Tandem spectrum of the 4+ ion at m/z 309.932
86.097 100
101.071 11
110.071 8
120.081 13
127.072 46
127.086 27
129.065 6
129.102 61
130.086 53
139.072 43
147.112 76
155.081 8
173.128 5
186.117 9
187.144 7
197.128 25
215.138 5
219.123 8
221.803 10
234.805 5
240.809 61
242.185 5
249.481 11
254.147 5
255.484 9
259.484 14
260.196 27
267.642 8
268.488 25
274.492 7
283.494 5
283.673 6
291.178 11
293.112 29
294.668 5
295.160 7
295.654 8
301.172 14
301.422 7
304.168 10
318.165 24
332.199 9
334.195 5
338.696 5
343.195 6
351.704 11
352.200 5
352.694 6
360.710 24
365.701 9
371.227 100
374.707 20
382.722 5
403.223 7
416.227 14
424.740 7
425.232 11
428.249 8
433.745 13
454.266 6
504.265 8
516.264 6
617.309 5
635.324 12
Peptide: GPNKHTLTQIK - confident, 99%
Elemental formula: C54H93N17O16; Taxon: Homo sapiens; Observed mass: 1235.699 Da; Order not fixed by the main ion series: G1-P2, N3-H5
Explained peaks: [(86.10, "immonium L/I"), (371.23, "y3-NH3"), (147.11, "y1"), (129.10, "y1-H2O"), (130.09, "y1-NH3"), (127.09, "a2"), (260.20, "y2"), (197.13, "int. TL-H2O"), (318.17, "b6^2"), (374.71, "b7^2"), (416.23, "b8-H2O^2"), (635.32, "b6"), (425.23, "b8^2"), (101.07, "immonium Q"), (365.70, "b7-H2O^2"), (186.12, "y3-NH3^2"), (155.08, "b2"), (267.64, "b5^2"), (110.07, "immonium H"), (187.14, "int. TL-CO"), (516.26, "b5-H2O"), (343.20, "int. LTQ"), (215.14, "int. TL"), (617.31, "b6-H2O"), (242.19, "y2-H2O")]

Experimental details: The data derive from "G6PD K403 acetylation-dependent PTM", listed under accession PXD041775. The sample comes from Homo sapiens. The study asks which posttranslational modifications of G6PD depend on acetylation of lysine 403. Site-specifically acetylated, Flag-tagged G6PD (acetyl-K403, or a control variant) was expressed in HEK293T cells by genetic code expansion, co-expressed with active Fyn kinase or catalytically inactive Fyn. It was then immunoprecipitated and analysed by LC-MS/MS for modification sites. Conditions of this sample: strain: HEK293T; material: immunoprecipitated Flag-tagged G6PD (gel band); extract: anti-Flag immunoprecipitation, in-gel tryptic digest. Digested with trypsin. Recorded with HCD fragmentation (instrument: Q Exactive).